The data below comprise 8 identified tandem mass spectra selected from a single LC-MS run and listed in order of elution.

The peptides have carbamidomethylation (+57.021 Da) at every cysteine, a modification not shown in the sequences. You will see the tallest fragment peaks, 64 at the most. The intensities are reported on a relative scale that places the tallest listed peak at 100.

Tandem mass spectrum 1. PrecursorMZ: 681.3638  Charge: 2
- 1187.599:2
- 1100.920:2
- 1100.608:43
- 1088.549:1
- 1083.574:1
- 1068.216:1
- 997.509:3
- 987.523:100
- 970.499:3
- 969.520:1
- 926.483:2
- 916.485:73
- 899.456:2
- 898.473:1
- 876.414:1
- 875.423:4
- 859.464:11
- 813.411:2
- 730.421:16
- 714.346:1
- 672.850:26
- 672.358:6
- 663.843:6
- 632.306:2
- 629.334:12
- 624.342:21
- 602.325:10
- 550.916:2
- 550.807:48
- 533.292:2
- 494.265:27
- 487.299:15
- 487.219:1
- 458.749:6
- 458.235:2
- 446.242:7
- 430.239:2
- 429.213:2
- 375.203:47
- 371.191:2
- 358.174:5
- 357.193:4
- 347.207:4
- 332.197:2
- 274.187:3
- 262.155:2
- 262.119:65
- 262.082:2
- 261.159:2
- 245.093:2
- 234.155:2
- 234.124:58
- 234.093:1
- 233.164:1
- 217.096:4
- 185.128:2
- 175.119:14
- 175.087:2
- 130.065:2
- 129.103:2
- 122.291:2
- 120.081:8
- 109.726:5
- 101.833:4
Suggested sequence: NFLAGEKDNVVR (near certain, 99%)
Modifications: none
Theoretical neutral mass: 1360.7099 Da
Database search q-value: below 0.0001
Neutral mass: 1360.713 Da
Peaks accounted for:
- 1187.599:2 b11
- 1100.920:2 ?
- 1100.608:43 y10
- 1088.549:1 ?
- 1083.574:1 y10-NH3
- 1068.216:1 ?
- 997.509:3 ?
- 987.523:100 y9
- 970.499:3 y9-NH3
- 969.520:1 y9-H2O
- 926.483:2 ?
- 916.485:73 y8
- 899.456:2 y8-NH3
- 898.473:1 y8-H2O
- 876.414:1 ?
- 875.423:4 b8
- 859.464:11 y7
- 813.411:2 ?
- 730.421:16 y6
- 714.346:1 ?
- 672.850:26 p-NH3^2
- 672.358:6 p-H2O^2
- 663.843:6 ?
- 632.306:2 b6
- 629.334:12 ?
- 624.342:21 y11^2
- 602.325:10 y5
- 550.916:2 ?
- 550.807:48 y10^2
- 533.292:2 ?
- 494.265:27 y9^2
- 487.299:15 y4
- 487.219:1 ?
- 458.749:6 y8^2
- 458.235:2 ?
- 446.242:7 b4
- 430.239:2 y7^2
- 429.213:2 b4-NH3
- 375.203:47 b3
- 371.191:2 int(LAGE)
- 358.174:5 b3-NH3
- 357.193:4 b3-H2O
- 347.207:4 a3
- 332.197:2 int(FLA)
- 274.187:3 y2
- 262.155:2 ?
- 262.119:65 b2
- 262.082:2 ?
- 261.159:2 int(FL)
- 245.093:2 b2-NH3
- 234.155:2 ?
- 234.124:58 a2
- 234.093:1 ?
- 233.164:1 int(FL-CO)
- 217.096:4 ?
- 185.128:2 int(LA)
- 175.119:14 y1
- 175.087:2 ?
- 130.065:2 ?
- 129.103:2 ?
- 122.291:2 ?
- 120.081:8 Imm-F
- 109.726:5 ?
- 101.833:4 ?

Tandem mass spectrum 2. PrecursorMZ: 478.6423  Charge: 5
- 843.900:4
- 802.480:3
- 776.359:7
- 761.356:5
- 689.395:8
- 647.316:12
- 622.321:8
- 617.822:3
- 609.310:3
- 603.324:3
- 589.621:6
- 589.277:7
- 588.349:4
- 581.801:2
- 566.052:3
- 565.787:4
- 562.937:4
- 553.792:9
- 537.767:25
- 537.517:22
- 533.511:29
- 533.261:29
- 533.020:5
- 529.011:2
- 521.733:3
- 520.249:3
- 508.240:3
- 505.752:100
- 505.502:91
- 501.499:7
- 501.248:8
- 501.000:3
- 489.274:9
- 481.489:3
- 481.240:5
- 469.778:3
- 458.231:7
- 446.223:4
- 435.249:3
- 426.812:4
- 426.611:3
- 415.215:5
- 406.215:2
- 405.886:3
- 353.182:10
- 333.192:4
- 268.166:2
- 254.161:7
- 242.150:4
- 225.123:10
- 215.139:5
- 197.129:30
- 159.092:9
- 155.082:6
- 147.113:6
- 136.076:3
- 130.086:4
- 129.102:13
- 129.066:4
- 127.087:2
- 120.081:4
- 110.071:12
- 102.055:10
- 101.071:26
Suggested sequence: ELQPRPFPRPEEHEGEQWK (very likely, 90%)
Modifications: none
Theoretical neutral mass: 2388.1611 Da
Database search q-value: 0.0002
Neutral mass: 2388.175 Da
Peaks accounted for:
- 843.900:4 ?
- 802.480:3 ?
- 776.359:7 y6
- 761.356:5 y12^2
- 689.395:8 ?
- 647.316:12 y5
- 622.321:8 ?
- 617.822:3 ?
- 609.310:3 ?
- 603.324:3 ?
- 589.621:6 ?
- 589.277:7 y14^3
- 588.349:4 ?
- 581.801:2 ?
- 566.052:3 ?
- 565.787:4 ?
- 562.937:4 ?
- 553.792:9 ?
- 537.767:25 ?
- 537.517:22 ?
- 533.511:29 ?
- 533.261:29 ?
- 533.020:5 ?
- 529.011:2 ?
- 521.733:3 y8^2
- 520.249:3 ?
- 508.240:3 ?
- 505.752:100 ?
- 505.502:91 ?
- 501.499:7 ?
- 501.248:8 ?
- 501.000:3 ?
- 489.274:9 ?
- 481.489:3 ?
- 481.240:5 ?
- 469.778:3 ?
- 458.231:7 ?
- 446.223:4 ?
- 435.249:3 ?
- 426.812:4 ?
- 426.611:3 ?
- 415.215:5 ?
- 406.215:2 ?
- 405.886:3 ?
- 353.182:10 b3-H2O
- 333.192:4 y2
- 268.166:2 ?
- 254.161:7 ?
- 242.150:4 ?
- 225.123:10 b2-H2O
- 215.139:5 a2
- 197.129:30 ?
- 159.092:9 Imm-W
- 155.082:6 ?
- 147.113:6 y1
- 136.076:3 ?
- 130.086:4 y1-NH3
- 129.102:13 y1-H2O
- 129.066:4 ?
- 127.087:2 ?
- 120.081:4 Imm-F
- 110.071:12 Imm-H
- 102.055:10 a1
- 101.071:26 Imm-Q

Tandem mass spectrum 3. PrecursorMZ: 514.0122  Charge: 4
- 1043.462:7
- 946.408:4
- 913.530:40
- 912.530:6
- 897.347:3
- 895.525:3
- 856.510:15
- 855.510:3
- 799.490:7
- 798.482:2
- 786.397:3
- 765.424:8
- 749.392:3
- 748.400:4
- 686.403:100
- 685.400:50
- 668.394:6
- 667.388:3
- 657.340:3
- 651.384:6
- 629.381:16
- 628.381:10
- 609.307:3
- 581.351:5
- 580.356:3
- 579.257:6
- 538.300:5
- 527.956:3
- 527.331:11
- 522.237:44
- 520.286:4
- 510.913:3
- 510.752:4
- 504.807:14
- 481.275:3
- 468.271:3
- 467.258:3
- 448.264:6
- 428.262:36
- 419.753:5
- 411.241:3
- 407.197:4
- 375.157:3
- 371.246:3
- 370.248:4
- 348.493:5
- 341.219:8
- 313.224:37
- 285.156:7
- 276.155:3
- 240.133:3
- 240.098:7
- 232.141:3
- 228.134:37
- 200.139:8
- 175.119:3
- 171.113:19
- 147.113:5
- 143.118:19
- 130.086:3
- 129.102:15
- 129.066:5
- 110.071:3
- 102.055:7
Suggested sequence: EQLKGINLNPCEHIMEK (near certain, 99%)
Modifications: only the fixed ones
Theoretical neutral mass: 2052.0132 Da
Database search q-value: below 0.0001
Neutral mass: 2052.020 Da
Peaks accounted for:
- 1043.462:7 y8
- 946.408:4 y7
- 913.530:40 ?
- 912.530:6 ?
- 897.347:3 ?
- 895.525:3 ?
- 856.510:15 ?
- 855.510:3 ?
- 799.490:7 ?
- 798.482:2 ?
- 786.397:3 ?
- 765.424:8 b7-H2O
- 749.392:3 ?
- 748.400:4 ?
- 686.403:100 ?
- 685.400:50 ?
- 668.394:6 ?
- 667.388:3 ?
- 657.340:3 y5
- 651.384:6 b6-H2O
- 629.381:16 ?
- 628.381:10 ?
- 609.307:3 ?
- 581.351:5 ?
- 580.356:3 ?
- 579.257:6 y9^2
- 538.300:5 b5-H2O
- 527.956:3 ?
- 527.331:11 ?
- 522.237:44 y8^2
- 520.286:4 ?
- 510.913:3 ?
- 510.752:4 ?
- 504.807:14 ?
- 481.275:3 b4-H2O
- 468.271:3 ?
- 467.258:3 ?
- 448.264:6 ?
- 428.262:36 ?
- 419.753:5 ?
- 411.241:3 ?
- 407.197:4 y3
- 375.157:3 ?
- 371.246:3 ?
- 370.248:4 ?
- 348.493:5 y8^3
- 341.219:8 ?
- 313.224:37 ?
- 285.156:7 ?
- 276.155:3 y2
- 240.133:3 ?
- 240.098:7 b2-H2O
- 232.141:3 ?
- 228.134:37 ?
- 200.139:8 ?
- 175.119:3 ?
- 171.113:19 ?
- 147.113:5 y1
- 143.118:19 ?
- 130.086:3 y1-NH3
- 129.102:15 y1-H2O
- 129.066:5 ?
- 110.071:3 Imm-H
- 102.055:7 a1

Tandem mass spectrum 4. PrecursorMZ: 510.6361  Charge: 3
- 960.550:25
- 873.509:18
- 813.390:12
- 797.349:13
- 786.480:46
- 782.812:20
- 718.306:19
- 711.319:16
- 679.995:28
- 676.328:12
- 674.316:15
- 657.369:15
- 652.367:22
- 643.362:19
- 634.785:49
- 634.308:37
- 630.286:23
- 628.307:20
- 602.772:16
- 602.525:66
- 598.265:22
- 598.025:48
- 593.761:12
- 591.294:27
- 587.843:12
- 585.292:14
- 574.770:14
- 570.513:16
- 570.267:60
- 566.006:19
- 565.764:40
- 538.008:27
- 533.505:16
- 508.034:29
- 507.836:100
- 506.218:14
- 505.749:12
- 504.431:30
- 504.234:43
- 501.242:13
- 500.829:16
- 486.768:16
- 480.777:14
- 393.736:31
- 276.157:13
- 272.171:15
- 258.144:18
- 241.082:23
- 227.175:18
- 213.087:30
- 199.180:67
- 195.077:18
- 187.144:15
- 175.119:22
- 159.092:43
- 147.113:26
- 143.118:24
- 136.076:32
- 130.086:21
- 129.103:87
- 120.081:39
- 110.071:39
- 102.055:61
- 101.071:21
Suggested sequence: LIETLSSPSVLSKR (very likely, 90%)
Modifications: none
Theoretical neutral mass: 1528.8825 Da
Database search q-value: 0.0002
Neutral mass: 1528.886 Da
Peaks accounted for:
- 960.550:25 y9
- 873.509:18 y8
- 813.390:12 ?
- 797.349:13 ?
- 786.480:46 y7
- 782.812:20 ?
- 718.306:19 ?
- 711.319:16 ?
- 679.995:28 ?
- 676.328:12 ?
- 674.316:15 ?
- 657.369:15 ?
- 652.367:22 y12^2
- 643.362:19 y12-H2O^2
- 634.785:49 ?
- 634.308:37 ?
- 630.286:23 ?
- 628.307:20 ?
- 602.772:16 ?
- 602.525:66 ?
- 598.265:22 ?
- 598.025:48 ?
- 593.761:12 ?
- 591.294:27 ?
- 587.843:12 y11^2
- 585.292:14 ?
- 574.770:14 ?
- 570.513:16 ?
- 570.267:60 ?
- 566.006:19 ?
- 565.764:40 ?
- 538.008:27 ?
- 533.505:16 ?
- 508.034:29 ?
- 507.836:100 ?
- 506.218:14 ?
- 505.749:12 ?
- 504.431:30 ?
- 504.234:43 ?
- 501.242:13 ?
- 500.829:16 ?
- 486.768:16 ?
- 480.777:14 y9^2
- 393.736:31 ?
- 276.157:13 ?
- 272.171:15 ?
- 258.144:18 ?
- 241.082:23 ?
- 227.175:18 b2
- 213.087:30 ?
- 199.180:67 a2
- 195.077:18 ?
- 187.144:15 ?
- 175.119:22 y1
- 159.092:43 ?
- 147.113:26 ?
- 143.118:24 ?
- 136.076:32 ?
- 130.086:21 ?
- 129.103:87 ?
- 120.081:39 ?
- 110.071:39 ?
- 102.055:61 Imm-E
- 101.071:21 ?

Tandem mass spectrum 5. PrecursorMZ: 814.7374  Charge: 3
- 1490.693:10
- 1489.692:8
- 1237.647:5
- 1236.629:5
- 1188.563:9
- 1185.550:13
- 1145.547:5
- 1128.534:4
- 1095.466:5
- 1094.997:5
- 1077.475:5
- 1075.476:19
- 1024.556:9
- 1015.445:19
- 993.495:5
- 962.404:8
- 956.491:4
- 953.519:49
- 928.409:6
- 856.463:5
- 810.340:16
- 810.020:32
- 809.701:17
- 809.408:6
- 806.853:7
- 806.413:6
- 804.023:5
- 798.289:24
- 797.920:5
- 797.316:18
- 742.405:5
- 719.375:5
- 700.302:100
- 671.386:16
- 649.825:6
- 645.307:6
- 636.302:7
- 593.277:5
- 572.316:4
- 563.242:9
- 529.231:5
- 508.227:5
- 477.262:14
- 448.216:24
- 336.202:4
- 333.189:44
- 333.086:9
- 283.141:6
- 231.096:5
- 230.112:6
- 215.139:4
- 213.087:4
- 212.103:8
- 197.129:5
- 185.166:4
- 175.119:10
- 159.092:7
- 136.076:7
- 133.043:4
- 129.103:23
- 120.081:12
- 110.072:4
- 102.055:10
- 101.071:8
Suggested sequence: [Acetyl]-AAEM[Oxidation]ERESLITEAPNAPVTAQR (very likely, 90%)
Modifications: acetylation on the N-terminus and oxidation on M4
Theoretical neutral mass: 2441.1857 Da
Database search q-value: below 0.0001
Neutral mass: 2441.190 Da
Peaks accounted for:
- 1490.693:10 b13 isotope
- 1489.692:8 b13
- 1237.647:5 ?
- 1236.629:5 y12-H2O
- 1188.563:9 b10
- 1185.550:13 ?
- 1145.547:5 ?
- 1128.534:4 ?
- 1095.466:5 ?
- 1094.997:5 ?
- 1077.475:5 ?
- 1075.476:19 b9
- 1024.556:9 y10
- 1015.445:19 ?
- 993.495:5 ?
- 962.404:8 ?
- 956.491:4 ?
- 953.519:49 y9
- 928.409:6 ?
- 856.463:5 y8
- 810.340:16 ?
- 810.020:32 ?
- 809.701:17 ?
- 809.408:6 ?
- 806.853:7 ?
- 806.413:6 ?
- 804.023:5 ?
- 798.289:24 ?
- 797.920:5 ?
- 797.316:18 ?
- 742.405:5 ?
- 719.375:5 ?
- 700.302:100 ?
- 671.386:16 y6
- 649.825:6 ?
- 645.307:6 b11^2
- 636.302:7 b11-H2O^2
- 593.277:5 ?
- 572.316:4 ?
- 563.242:9 ?
- 529.231:5 b9-H2O^2
- 508.227:5 ?
- 477.262:14 y9^2
- 448.216:24 ?
- 336.202:4 ?
- 333.189:44 ?
- 333.086:9 ?
- 283.141:6 int(APN)
- 231.096:5 ?
- 230.112:6 ?
- 215.139:4 ?
- 213.087:4 ?
- 212.103:8 ?
- 197.129:5 ?
- 185.166:4 ?
- 175.119:10 y1
- 159.092:7 ?
- 136.076:7 ?
- 133.043:4 ?
- 129.103:23 ?
- 120.081:12 ?
- 110.072:4 ?
- 102.055:10 Imm-E
- 101.071:8 Imm-Q

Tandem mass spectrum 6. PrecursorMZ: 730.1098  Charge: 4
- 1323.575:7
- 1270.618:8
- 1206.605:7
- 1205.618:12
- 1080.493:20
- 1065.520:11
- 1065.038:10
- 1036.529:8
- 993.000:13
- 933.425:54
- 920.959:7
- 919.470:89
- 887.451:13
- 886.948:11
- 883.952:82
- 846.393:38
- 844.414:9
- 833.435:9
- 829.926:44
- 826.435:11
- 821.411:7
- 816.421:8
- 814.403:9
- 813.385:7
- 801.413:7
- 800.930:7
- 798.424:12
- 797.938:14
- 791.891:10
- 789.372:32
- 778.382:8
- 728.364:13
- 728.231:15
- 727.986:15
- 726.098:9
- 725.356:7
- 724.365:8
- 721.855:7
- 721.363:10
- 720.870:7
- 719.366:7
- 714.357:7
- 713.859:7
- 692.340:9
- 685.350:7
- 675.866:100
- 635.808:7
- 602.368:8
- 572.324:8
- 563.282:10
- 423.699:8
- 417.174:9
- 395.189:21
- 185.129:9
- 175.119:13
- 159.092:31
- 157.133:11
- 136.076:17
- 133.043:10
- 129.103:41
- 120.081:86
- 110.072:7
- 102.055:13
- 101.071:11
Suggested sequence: ALAAASRPRPSASNPFGDAFSGPEMWAR (very likely, 90%)
Modifications: none
Theoretical neutral mass: 2916.4089 Da
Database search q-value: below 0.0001
Neutral mass: 2916.410 Da
Peaks accounted for:
- 1323.575:7 y12
- 1270.618:8 ?
- 1206.605:7 ?
- 1205.618:12 ?
- 1080.493:20 y9
- 1065.520:11 ?
- 1065.038:10 b22^2
- 1036.529:8 b21^2
- 993.000:13 b20^2
- 933.425:54 y8
- 920.959:7 ?
- 919.470:89 b19^2
- 887.451:13 ?
- 886.948:11 ?
- 883.952:82 b18^2
- 846.393:38 y7
- 844.414:9 ?
- 833.435:9 ?
- 829.926:44 ?
- 826.435:11 b17^2
- 821.411:7 ?
- 816.421:8 ?
- 814.403:9 ?
- 813.385:7 ?
- 801.413:7 ?
- 800.930:7 ?
- 798.424:12 ?
- 797.938:14 ?
- 791.891:10 ?
- 789.372:32 y6
- 778.382:8 ?
- 728.364:13 ?
- 728.231:15 ?
- 727.986:15 ?
- 726.098:9 ?
- 725.356:7 ?
- 724.365:8 ?
- 721.855:7 ?
- 721.363:10 ?
- 720.870:7 ?
- 719.366:7 ?
- 714.357:7 ?
- 713.859:7 ?
- 692.340:9 ?
- 685.350:7 ?
- 675.866:100 b14^2
- 635.808:7 ?
- 602.368:8 ?
- 572.324:8 ?
- 563.282:10 y4
- 423.699:8 y7^2
- 417.174:9 int(PFGD)
- 395.189:21 y6^2
- 185.129:9 b2
- 175.119:13 y1
- 159.092:31 Imm-W
- 157.133:11 a2
- 136.076:17 ?
- 133.043:10 ?
- 129.103:41 ?
- 120.081:86 Imm-F
- 110.072:7 ?
- 102.055:13 Imm-E
- 101.071:11 ?

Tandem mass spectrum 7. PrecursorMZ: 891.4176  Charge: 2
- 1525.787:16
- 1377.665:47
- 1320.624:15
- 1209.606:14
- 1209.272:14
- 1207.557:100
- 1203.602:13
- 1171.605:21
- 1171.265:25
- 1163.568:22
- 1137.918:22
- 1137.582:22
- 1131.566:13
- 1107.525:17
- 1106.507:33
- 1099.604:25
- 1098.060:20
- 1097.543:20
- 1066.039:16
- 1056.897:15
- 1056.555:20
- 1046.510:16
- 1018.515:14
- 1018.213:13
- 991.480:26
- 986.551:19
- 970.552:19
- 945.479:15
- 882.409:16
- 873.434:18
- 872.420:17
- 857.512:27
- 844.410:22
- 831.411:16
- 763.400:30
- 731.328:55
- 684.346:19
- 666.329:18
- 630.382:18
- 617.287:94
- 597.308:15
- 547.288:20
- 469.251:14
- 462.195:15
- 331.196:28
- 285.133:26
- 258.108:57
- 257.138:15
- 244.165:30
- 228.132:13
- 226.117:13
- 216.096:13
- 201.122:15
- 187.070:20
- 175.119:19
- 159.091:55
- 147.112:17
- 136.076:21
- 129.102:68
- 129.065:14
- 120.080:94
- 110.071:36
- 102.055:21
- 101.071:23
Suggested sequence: GEAFGITDFINPGDSNK (near certain, 99%)
Modifications: none
Theoretical neutral mass: 1780.8268 Da
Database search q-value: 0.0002
Neutral mass: 1780.821 Da
Peaks accounted for:
- 1525.787:16 ?
- 1377.665:47 y13
- 1320.624:15 y12
- 1209.606:14 ?
- 1209.272:14 ?
- 1207.557:100 y11
- 1203.602:13 ?
- 1171.605:21 ?
- 1171.265:25 ?
- 1163.568:22 ?
- 1137.918:22 ?
- 1137.582:22 ?
- 1131.566:13 ?
- 1107.525:17 ?
- 1106.507:33 y10
- 1099.604:25 ?
- 1098.060:20 ?
- 1097.543:20 ?
- 1066.039:16 ?
- 1056.897:15 ?
- 1056.555:20 ?
- 1046.510:16 ?
- 1018.515:14 ?
- 1018.213:13 ?
- 991.480:26 y9
- 986.551:19 ?
- 970.552:19 ?
- 945.479:15 ?
- 882.409:16 p-H2O^2
- 873.434:18 ?
- 872.420:17 ?
- 857.512:27 ?
- 844.410:22 y8
- 831.411:16 ?
- 763.400:30 ?
- 731.328:55 y7
- 684.346:19 ?
- 666.329:18 ?
- 630.382:18 ?
- 617.287:94 y6
- 597.308:15 ?
- 547.288:20 ?
- 469.251:14 ?
- 462.195:15 b5
- 331.196:28 ?
- 285.133:26 ?
- 258.108:57 b3
- 257.138:15 ?
- 244.165:30 ?
- 228.132:13 ?
- 226.117:13 ?
- 216.096:13 ?
- 201.122:15 ?
- 187.070:20 b2
- 175.119:19 ?
- 159.091:55 ?
- 147.112:17 y1
- 136.076:21 ?
- 129.102:68 y1-H2O
- 129.065:14 ?
- 120.080:94 Imm-F
- 110.071:36 ?
- 102.055:21 Imm-E
- 101.071:23 ?

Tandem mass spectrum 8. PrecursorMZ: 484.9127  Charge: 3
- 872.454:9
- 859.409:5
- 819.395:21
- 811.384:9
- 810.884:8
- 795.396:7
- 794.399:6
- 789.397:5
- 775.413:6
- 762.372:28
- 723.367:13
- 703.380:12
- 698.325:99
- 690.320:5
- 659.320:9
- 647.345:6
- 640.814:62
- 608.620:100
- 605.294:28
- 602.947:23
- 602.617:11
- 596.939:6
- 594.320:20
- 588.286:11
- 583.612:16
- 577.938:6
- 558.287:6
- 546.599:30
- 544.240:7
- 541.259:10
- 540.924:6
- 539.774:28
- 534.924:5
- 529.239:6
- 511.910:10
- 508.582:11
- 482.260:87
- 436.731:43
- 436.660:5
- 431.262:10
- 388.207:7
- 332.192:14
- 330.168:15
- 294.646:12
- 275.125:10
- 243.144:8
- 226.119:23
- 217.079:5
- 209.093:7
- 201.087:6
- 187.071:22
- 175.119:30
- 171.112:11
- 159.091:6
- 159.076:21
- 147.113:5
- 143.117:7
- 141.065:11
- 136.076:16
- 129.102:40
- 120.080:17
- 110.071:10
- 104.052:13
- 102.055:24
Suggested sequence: HHLAEAAEYVGQK (very likely, 90%)
Modifications: none
Theoretical neutral mass: 1451.7157 Da
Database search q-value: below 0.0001
Neutral mass: 1451.716 Da
Peaks accounted for:
- 872.454:9 ?
- 859.409:5 b8
- 819.395:21 ?
- 811.384:9 ?
- 810.884:8 ?
- 795.396:7 ?
- 794.399:6 y7
- 789.397:5 ?
- 775.413:6 ?
- 762.372:28 ?
- 723.367:13 y6
- 703.380:12 ?
- 698.325:99 ?
- 690.320:5 ?
- 659.320:9 b6
- 647.345:6 ?
- 640.814:62 ?
- 608.620:100 ?
- 605.294:28 ?
- 602.947:23 ?
- 602.617:11 ?
- 596.939:6 ?
- 594.320:20 y5
- 588.286:11 b5
- 583.612:16 ?
- 577.938:6 ?
- 558.287:6 ?
- 546.599:30 ?
- 544.240:7 ?
- 541.259:10 ?
- 540.924:6 ?
- 539.774:28 ?
- 534.924:5 ?
- 529.239:6 ?
- 511.910:10 ?
- 508.582:11 ?
- 482.260:87 ?
- 436.731:43 ?
- 436.660:5 ?
- 431.262:10 y4
- 388.207:7 b3
- 332.192:14 y3
- 330.168:15 b6^2
- 294.646:12 b5^2
- 275.125:10 b2
- 243.144:8 ?
- 226.119:23 ?
- 217.079:5 ?
- 209.093:7 ?
- 201.087:6 ?
- 187.071:22 ?
- 175.119:30 ?
- 171.112:11 ?
- 159.091:6 ?
- 159.076:21 ?
- 147.113:5 y1
- 143.117:7 ?
- 141.065:11 ?
- 136.076:16 Imm-Y
- 129.102:40 y1-H2O
- 120.080:17 ?
- 110.071:10 Imm-H
- 104.052:13 ?
- 102.055:24 Imm-E

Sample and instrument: The sample: material: tempeh; extract: SDS lysate, S-Trap tryptic peptides. Proteins were digested with trypsin. Mass spectrometer: Orbitrap Exploris 480. Fragmentation method: HCD.